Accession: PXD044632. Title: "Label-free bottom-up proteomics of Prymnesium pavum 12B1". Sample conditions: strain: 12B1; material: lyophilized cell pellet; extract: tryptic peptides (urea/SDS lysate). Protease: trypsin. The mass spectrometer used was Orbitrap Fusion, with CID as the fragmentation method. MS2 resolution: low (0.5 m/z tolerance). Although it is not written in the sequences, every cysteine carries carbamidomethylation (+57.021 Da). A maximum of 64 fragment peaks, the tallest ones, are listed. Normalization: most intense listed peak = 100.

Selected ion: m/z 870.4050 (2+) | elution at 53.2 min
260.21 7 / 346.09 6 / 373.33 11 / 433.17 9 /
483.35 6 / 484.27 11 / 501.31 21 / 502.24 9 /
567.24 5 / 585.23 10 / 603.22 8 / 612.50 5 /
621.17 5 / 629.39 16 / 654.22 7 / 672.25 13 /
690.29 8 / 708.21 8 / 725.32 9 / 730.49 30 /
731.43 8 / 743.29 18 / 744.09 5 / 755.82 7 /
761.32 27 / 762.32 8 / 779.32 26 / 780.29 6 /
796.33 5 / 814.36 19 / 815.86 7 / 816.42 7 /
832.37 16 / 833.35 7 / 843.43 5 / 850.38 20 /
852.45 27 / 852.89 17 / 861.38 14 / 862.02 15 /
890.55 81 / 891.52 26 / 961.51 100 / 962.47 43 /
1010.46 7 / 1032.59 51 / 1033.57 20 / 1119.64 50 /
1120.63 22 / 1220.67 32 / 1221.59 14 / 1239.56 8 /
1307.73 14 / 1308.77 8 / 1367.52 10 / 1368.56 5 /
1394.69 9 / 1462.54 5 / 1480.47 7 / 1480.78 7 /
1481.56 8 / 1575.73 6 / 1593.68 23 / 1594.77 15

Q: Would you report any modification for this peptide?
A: None to report.

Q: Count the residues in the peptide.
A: The peptide is 16 residues long.

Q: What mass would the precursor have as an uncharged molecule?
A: 1738.795 Da, i.e. (m/z − 1.00728) × 2.

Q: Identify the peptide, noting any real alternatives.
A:
- TEDSSTSAACTQQLLK [99%]

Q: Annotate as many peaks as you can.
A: 260.21 y2, 346.09 b3, 373.33 y3, 433.17 b4, 483.35 y4-18, 484.27 y4-17, 501.31 y4, 603.22 b6-18, 612.50 y5-17, 621.17 b6, 629.39 y5, 654.22 y12^2, 690.29 b7-18, 708.21 b7, 730.49 y6, 731.43 y6 isotope, 761.32 b8-18, 779.32 b8, 780.29 b8 isotope, 832.37 b9-18, 833.35 b9-18 isotope, 850.38 b9, 861.38 precursor-18^2, 890.55 y7, 891.52 y7 isotope, 961.51 y8, 962.47 y8 isotope, 1010.46 b10, 1032.59 y9, 1033.57 y9 isotope, 1119.64 y10, 1120.63 y10 isotope, 1220.67 y11, 1221.59 y11 isotope, 1239.56 b12, 1307.73 y12, 1308.77 y12 isotope, 1367.52 b13, 1368.56 b13 isotope, 1394.69 y13, 1462.54 b14-18, 1480.78 b14, 1575.73 b15-18, 1593.68 b15, 1594.77 b15 isotope

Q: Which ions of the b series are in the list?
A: b3, b4, b6, b7, b8, b9, b10, b12, b13, b14 and b15.

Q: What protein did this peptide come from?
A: Fibronectin type-III domain-containing protein (AB1Y20_011442, A0AB34ILV7), residues 771 to 786.

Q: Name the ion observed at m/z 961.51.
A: m/z 961.51 is assigned as y8, that is, the last 8 residues (ACTQQLLK), charge 1+.

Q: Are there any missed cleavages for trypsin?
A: It has none.